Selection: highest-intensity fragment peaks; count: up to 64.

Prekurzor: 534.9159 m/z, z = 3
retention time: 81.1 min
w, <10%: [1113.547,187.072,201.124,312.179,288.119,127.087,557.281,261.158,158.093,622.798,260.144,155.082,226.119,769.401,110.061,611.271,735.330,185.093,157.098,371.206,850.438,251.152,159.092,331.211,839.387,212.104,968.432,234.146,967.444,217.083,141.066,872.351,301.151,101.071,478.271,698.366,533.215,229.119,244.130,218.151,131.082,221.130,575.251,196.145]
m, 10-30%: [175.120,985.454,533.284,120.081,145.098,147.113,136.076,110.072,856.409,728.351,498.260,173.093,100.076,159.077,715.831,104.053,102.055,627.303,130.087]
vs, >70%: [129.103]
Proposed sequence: ATGEMKEQTEWHR
Conf.: 99%
Close rivals: none close
Formula: C67H103N21O23S
Calculated monoisotopic mass: 1601.7256 Da
Backbone bonds with an ion: 10 of 12
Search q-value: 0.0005
Order not fixed by the main ion series: A1-T2, G3-E4
Peak identities:
101.07  imm(Q)
102.06  imm(E)
104.05  imm(M)
110.07  imm(H)
145.10  a2
155.08  b2-H2O
158.09  y1-NH3
159.09  imm(W)
173.09  b2
175.12  y1
212.10  b3-H2O
288.12  internal-TGE
312.18  y2
498.26  y3
557.28  y8^2+
622.80  y9^2+
627.30  y4
715.83  y11^2+
728.35  y5
839.39  y6-NH3
856.41  y6
967.44  y7-H2O
968.43  y7-NH3
985.45  y7
1113.55  y8

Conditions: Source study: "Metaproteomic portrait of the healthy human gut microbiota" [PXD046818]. Experimental condition: organism: human gut metagenome; material: feces; clinical group: healthy. The digest was prepared with trypsin. MS/MS on orbitrap, fragmentation by HCD.